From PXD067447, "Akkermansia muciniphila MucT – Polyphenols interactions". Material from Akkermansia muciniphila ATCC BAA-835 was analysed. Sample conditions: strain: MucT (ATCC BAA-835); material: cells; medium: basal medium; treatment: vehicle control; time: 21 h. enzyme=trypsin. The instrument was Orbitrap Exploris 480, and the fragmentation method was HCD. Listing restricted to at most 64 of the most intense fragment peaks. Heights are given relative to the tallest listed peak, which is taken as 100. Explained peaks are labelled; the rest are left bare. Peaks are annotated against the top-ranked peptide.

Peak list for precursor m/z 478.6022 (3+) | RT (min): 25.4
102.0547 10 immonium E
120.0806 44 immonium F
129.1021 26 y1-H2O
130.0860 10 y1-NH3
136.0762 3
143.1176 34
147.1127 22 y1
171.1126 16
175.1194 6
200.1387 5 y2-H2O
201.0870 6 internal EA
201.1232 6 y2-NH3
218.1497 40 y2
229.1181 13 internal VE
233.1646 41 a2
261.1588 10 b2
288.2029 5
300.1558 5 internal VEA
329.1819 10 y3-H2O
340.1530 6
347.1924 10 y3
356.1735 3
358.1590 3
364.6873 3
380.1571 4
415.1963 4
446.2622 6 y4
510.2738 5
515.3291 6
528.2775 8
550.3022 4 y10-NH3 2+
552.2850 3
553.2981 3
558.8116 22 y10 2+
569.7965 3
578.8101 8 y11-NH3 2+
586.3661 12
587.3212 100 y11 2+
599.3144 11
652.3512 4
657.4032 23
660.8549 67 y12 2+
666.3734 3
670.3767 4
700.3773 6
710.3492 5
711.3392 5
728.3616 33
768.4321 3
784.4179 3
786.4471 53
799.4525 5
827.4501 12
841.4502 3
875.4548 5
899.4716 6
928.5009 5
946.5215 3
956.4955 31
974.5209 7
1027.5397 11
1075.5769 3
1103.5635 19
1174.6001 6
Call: IFGPGNRFVVEAK
Assignment confidence: 0.99
Not ruled out: none
Mods: none | Calculated mass: 1432.7827 Da | Cleavages seen: 7 of 12 | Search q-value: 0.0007 | From protein: Histidinol dehydrogenase (Amuc_1714, B2UMH6) | Location: 208-220 | Organism: Akkermansia muciniphila